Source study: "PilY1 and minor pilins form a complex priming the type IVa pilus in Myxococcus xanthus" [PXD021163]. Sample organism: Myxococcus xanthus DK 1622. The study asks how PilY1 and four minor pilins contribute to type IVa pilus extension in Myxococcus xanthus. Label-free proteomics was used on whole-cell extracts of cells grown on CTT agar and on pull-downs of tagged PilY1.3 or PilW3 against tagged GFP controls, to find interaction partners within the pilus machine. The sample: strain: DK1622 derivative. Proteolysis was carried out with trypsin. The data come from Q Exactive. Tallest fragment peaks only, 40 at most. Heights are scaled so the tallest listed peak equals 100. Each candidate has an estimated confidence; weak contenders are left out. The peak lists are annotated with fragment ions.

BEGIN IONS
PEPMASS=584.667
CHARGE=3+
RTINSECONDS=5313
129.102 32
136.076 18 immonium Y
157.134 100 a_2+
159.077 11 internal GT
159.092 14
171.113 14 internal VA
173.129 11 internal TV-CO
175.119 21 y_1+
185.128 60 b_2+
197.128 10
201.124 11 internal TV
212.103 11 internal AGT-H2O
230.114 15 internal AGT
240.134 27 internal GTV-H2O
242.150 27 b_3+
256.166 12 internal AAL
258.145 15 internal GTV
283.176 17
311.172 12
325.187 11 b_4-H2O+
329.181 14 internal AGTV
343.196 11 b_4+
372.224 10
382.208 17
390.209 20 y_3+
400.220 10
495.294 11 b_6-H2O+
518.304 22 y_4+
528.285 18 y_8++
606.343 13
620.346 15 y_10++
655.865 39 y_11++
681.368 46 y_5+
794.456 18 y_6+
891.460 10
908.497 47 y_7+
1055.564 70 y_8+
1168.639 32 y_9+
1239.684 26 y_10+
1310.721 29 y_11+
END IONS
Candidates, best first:
* LAGTVAALFNLYKNTR 99%
Molecular formula: C80H130N22O22; Theoretical neutral mass: 1750.9730 Da; Matched intensity: 84%; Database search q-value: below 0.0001; Source protein: DNA-binding protein (MXAN_4958, Q1D2K9); Organism: Myxococcus xanthus; Measured neutral mass: 1750.979 Da; Residues whose order the peaks leave open: L1-A2, N14-T15